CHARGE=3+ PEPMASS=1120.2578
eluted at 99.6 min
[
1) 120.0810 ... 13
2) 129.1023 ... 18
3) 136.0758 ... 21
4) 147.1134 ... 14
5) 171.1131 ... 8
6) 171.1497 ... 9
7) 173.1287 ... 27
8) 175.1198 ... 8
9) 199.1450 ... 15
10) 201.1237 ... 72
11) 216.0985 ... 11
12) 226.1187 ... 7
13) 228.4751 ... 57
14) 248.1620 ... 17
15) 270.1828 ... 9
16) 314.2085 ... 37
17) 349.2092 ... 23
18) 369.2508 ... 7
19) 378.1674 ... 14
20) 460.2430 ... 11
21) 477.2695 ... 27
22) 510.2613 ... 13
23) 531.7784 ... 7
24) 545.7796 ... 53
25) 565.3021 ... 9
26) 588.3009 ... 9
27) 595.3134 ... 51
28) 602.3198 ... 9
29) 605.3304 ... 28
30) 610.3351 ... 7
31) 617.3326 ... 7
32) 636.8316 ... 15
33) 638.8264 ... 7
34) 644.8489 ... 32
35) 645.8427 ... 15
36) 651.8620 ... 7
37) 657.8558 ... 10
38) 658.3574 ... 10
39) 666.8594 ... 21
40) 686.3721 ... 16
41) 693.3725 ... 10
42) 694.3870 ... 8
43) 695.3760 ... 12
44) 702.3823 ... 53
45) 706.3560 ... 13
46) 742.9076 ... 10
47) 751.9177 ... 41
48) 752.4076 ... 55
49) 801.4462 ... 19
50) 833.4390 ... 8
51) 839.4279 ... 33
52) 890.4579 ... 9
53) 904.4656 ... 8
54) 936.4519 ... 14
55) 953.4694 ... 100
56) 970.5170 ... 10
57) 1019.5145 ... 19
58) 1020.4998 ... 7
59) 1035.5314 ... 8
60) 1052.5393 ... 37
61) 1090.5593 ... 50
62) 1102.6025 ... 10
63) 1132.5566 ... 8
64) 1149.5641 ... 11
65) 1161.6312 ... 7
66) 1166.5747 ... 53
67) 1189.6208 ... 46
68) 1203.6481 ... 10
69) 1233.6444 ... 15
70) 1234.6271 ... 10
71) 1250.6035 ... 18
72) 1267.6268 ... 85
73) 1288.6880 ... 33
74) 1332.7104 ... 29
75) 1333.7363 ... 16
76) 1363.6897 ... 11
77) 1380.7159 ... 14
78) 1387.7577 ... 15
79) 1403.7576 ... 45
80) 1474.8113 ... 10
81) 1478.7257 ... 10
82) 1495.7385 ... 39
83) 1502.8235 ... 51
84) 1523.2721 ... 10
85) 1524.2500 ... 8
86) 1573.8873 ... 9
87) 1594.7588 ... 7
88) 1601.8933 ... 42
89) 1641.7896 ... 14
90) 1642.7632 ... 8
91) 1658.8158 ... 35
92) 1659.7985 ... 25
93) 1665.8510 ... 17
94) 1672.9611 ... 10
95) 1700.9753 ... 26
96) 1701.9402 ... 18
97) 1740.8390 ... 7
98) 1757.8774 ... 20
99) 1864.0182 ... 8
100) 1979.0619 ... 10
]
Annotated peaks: 120.0810 is immonium F, 129.1023 is y1-H2O, 136.0758 is immonium Y, 147.1134 is y1, 171.1131 is internal VA, 171.1497 is internal VV-CO, 173.1287 is a2, 199.1450 is internal VV, 201.1237 is b2, 216.0985 is internal TN, 248.1620 is y2, 270.1828 is internal VAV, 314.2085 is b3, 349.2092 is y3, 369.2508 is internal VAVV, 378.1674 is internal VYD, 460.2430 is y4-NH3, 477.2695 is y4, 588.3009 is y5-NH3, 605.3304 is y5, 617.3326 is b11²⁺, 657.8558 is b12-H2O²⁺, 658.3574 is b12-NH3²⁺, 666.8594 is b12²⁺, 693.3725 is b13-H2O²⁺, 702.3823 is b13²⁺, 742.9076 is b14-H2O²⁺, 751.9177 is b14²⁺, 752.4076 is y6, 801.4462 is b15²⁺, 839.4279 is y7, 936.4519 is y8-NH3, 953.4694 is y8, 1052.5393 is y9, 1149.5641 is y10-NH3, 1166.5747 is y10, 1203.6481 is b22²⁺, 1233.6444 is b11, 1250.6035 is y11-NH3, 1267.6268 is y11, 1332.7104 is b12, 1363.6897 is y12-NH3, 1380.7159 is y12, 1403.7576 is b13, 1478.7257 is y13-NH3, 1495.7385 is y13, 1502.8235 is b14, 1523.2721 is y27²⁺, 1601.8933 is b15, 1641.7896 is y14-NH3, 1658.8158 is y14, 1672.9611 is a16, 1700.9753 is b16, 1740.8390 is y15-NH3, 1757.8774 is y15, 1864.0182 is b17, 1979.0619 is b18
Interpretation: SLIPSYIRDSTVAVVVYDITNVNSFQQTTK, 0.99
PTMs: none
Elemental formula: C150H240N38O49
Calculated mass: 3357.7456 Da
Precursor error: +1.8 ppm
Share of listed intensity explained: 66%
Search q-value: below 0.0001
Protein match: Ras-related protein Rab-6A (RAB6A, P20340)
Protein positions: 77-106
Measured neutral mass: 3357.752 Da

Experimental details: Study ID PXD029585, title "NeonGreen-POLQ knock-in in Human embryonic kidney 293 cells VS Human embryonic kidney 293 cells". Organism(s): Homo sapiens. Nuclear extracts (5 mg) immunoprecipitated with mNeonGreen-Trap magnetic agarose beads, on-bead trypsin/LysC digestion, C18 StageTip desalting; label-free nanoLC-MS/MS on Orbitrap Exploris 480. Experimental condition: strain: HEK-293T; material: nuclear extract; extract: mNeonGreen-Trap immunoprecipitation. The digest was prepared with trypsin. Instrument and fragmentation method: Orbitrap Exploris 480, HCD.